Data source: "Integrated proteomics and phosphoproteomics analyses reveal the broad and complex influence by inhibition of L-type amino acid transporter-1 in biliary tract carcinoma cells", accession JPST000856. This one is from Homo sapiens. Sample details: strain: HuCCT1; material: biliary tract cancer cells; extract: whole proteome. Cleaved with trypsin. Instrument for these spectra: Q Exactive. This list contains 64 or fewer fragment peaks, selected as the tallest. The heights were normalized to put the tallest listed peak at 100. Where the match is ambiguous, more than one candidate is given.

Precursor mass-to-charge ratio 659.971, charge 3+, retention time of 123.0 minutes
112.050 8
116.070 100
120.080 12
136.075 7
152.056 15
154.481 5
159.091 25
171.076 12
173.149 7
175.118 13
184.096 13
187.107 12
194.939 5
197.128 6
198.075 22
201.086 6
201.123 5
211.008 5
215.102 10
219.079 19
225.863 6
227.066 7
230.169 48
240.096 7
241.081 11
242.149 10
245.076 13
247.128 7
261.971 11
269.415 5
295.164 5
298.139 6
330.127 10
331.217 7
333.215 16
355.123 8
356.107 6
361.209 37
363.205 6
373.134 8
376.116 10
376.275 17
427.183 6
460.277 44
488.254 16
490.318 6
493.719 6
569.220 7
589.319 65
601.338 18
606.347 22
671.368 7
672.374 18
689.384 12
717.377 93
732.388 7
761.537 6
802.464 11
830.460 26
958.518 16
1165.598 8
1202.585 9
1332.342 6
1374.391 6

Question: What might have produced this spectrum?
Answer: {"(tmt)-MVQ(deam)QLQEDVDMEDAP": "99%"}

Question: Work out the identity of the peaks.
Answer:
- 116.07: y1
- 187.11: y2
- 215.10: internal DV
- 227.07: internal ED-H2O
- 230.17: intact tag
- 242.15: internal QL
- 245.08: internal ED
- 330.13: internal DVD
- 333.22: a1
- 355.12: internal QED-H2O
- 361.21: b1
- 373.13: internal QED
- 376.12: internal DME
- 460.28: b2
- 589.32: b3
- 689.38: a4
- 717.38: b4
- 802.46: a5
- 830.46: b5
- 958.52: b6
- 1202.59: b8

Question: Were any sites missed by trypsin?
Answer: The peptide contains none.